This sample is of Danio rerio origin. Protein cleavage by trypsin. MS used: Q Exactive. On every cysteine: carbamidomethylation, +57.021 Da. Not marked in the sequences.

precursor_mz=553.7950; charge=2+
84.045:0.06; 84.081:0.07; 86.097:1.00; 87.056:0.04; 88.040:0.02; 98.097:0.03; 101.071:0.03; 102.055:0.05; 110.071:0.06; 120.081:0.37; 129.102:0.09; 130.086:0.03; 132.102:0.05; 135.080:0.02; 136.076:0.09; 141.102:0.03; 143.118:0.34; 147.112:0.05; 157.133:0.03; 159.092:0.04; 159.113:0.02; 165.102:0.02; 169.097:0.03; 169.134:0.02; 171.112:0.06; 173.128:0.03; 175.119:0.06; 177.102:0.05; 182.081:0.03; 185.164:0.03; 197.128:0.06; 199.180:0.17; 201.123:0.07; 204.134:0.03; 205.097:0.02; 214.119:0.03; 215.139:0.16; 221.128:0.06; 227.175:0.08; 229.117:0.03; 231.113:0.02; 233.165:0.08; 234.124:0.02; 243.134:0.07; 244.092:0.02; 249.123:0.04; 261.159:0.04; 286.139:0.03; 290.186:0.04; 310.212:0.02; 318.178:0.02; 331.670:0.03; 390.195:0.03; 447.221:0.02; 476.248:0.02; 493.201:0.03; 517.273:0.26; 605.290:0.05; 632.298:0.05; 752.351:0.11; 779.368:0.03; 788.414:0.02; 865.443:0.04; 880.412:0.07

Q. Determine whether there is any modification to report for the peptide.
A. No reportable modification.

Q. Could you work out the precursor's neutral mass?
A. The neutral mass is 1105.575 Da, from (m/z − 1.00728) × 2.

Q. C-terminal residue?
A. Arginine, symbol R.

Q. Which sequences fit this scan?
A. {"LLTFDPTSGR": "99%"}

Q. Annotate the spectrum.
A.
m/z 86.097: imm. L/I
m/z 120.081: imm. F
m/z 517.273: y5
m/z 199.180: a2
m/z 215.139: int. LT
m/z 227.175: b2
m/z 880.412: y8
m/z 175.119: y1
m/z 221.128: int. TF-CO
m/z 197.128: int. LT-H2O
m/z 632.298: y6
m/z 249.123: int. TF
m/z 779.368: y7
m/z 286.139: int. PTS
m/z 788.414: b7
m/z 310.212: b3-H2O
m/z 88.040: imm. D
m/z 231.113: int. TF-H2O

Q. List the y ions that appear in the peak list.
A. y1, y5, y6, y7 and y8.